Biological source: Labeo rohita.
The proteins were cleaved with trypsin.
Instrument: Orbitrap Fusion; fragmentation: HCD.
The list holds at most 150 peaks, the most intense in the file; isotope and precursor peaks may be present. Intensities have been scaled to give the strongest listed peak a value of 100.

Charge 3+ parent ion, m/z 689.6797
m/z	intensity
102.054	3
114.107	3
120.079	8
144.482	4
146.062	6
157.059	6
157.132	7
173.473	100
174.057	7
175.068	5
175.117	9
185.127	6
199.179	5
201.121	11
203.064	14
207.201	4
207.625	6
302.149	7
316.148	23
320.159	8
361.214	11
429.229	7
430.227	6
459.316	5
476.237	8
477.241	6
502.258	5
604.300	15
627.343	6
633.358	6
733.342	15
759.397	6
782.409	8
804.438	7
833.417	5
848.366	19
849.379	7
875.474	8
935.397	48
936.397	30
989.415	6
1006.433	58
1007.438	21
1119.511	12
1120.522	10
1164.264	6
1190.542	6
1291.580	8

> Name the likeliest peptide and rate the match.
SDIISLFTALASDEQDSVR
Confidence in the match: 0.99

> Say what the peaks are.
102.054 imm E, 120.079 imm F, 157.132 AL-CO internal, 175.068 a2, 175.117 y1, 185.127 AL internal, 201.121 IS internal, 203.064 b2, 302.149 FTA-H2O internal, 316.148 b3, 320.159 FTA internal, 361.214 y3, 429.229 b4, 476.237 y4, 604.300 y5, 733.342 y6, 848.366 y7, 935.397 y8, 936.397 y8 13C, 989.415 y9-NH3, 1006.433 y9, 1007.438 y9 13C, 1119.511 y10, 1120.522 y10 13C, 1190.542 y11, 1291.580 y12

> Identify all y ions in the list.
y1, y3, y4, y5, y6, y7, y8, y9, y10, y11 and y12.

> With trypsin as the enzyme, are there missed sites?
There are none.